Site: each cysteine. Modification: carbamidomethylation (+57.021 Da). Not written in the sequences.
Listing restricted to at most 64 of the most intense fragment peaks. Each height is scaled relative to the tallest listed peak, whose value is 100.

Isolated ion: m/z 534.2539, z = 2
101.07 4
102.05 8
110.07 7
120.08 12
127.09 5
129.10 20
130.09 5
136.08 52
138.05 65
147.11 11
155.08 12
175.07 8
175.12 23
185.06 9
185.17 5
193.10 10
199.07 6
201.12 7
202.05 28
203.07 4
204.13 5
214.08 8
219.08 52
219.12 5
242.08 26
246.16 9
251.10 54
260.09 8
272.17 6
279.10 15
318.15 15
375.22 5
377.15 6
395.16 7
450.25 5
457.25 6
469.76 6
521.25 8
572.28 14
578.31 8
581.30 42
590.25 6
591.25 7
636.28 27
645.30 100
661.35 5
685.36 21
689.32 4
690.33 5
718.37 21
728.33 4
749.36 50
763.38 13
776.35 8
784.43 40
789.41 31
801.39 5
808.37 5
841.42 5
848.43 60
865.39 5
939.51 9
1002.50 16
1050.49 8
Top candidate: DYAGSAGAVEK
Certainty: almost certain
Next best: none found
Modified residues: none; Elemental formula: C45H70N12O18; Cleavages seen: 5 of 10
Assignments: immonium E (102.05) | y1-H2O (129.10) | y1-NH3 (130.09) | immonium Y (136.08) | y1 (147.11) | a2 (251.10) | b2 (279.10) | y3 (375.22) | y7 (661.35) | y8 (718.37) | y9 (789.41)

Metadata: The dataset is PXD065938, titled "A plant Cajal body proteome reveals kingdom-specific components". The analysed material came from Nicotiana benthamiana. Sample details: material: leaf nuclear fractions and isolated Cajal bodies; extract: fluorescence-activated sorted nuclei and particles, crosslink reversed; method: label-free, Orbitrap Exploris 480, top20 HCD; pooled peak list. Proteins were subjected to digestion with trypsin. Fragments with a clear isotope pattern were recalculated as singly charged ions.